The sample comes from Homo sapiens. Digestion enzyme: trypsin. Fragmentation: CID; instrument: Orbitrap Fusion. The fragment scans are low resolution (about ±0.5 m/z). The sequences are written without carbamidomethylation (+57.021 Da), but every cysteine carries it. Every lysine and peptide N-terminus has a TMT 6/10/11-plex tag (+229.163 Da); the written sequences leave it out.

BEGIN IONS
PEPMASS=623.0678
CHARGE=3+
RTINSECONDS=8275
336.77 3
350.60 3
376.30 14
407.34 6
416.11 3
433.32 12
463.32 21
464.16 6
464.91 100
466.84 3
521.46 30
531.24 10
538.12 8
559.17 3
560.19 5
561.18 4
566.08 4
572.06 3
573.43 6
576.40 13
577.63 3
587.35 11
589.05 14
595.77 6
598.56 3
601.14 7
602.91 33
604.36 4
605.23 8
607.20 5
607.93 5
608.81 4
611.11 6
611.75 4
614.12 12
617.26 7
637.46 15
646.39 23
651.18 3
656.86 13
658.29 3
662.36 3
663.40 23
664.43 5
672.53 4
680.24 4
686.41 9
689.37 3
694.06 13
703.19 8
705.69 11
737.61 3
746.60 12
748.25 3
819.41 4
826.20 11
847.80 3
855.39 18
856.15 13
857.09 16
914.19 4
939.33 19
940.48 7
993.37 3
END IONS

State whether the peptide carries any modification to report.
The answer is no.

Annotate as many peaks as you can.
376.30 y1 | 463.32 y2 | 464.16 y2 M+1 | 464.91 b4²⁺ | 521.46 b5²⁺ | 576.40 y3 | 587.35 b1 | 602.91 b6²⁺ | 637.46 b7-H2O²⁺ | 646.39 b7²⁺ or y4-NH3 | 663.40 y4 | 664.43 y4 M+1 | 672.53 a2 | 694.06 b8-H2O²⁺ | 746.60 b9²⁺

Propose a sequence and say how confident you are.
KILDLYSLSK
Assignment confidence: confident

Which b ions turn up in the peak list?
b1, b4, b5, b6 and b9.

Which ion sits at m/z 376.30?
The signal at m/z 376.30 corresponds to y1, namely the last residue (K), charge 1+.

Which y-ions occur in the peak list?
y1, y2, y3 and y4.